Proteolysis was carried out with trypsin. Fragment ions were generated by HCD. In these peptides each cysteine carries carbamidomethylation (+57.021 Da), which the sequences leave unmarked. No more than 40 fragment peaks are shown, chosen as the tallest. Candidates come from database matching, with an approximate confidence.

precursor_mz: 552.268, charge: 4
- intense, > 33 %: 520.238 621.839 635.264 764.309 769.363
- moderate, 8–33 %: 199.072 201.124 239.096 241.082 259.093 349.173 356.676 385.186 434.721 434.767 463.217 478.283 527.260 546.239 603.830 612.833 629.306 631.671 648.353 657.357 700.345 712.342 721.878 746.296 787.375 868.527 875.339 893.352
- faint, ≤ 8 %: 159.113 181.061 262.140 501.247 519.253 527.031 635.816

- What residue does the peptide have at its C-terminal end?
  K = lysine.

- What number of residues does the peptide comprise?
  Number of residues: 20.

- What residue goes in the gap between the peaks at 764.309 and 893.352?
  The spacing of 129.043 matches glutamate (E), whose residue mass is 129.043.

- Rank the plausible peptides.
  RKLEEVLSTEGAEEN[+0.9840]GNSDK - secure

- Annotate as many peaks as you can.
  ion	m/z
y2	262.14
y3	349.17
y4	463.22
y5	520.24
y6	635.26
y7	764.31
y8	893.35
b7	868.53
b7++	434.77
b8++	478.28
b11++	621.84
b12++	657.36
b13++	721.88
y7-H2O	746.30
y8-H2O	875.34
b11-H2O++	612.83
b12-H2O++	648.35
int(LS)	201.12
int(EE-H2O)	241.08
int(EE)	259.09

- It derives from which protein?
  Protein phosphatase 1G (PPM1G, O15355), residues 520 to 539.

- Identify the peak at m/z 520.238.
  The identity of the m/z 520.238 peak is y5: the last 5 residues (GNSDK), charge 1+.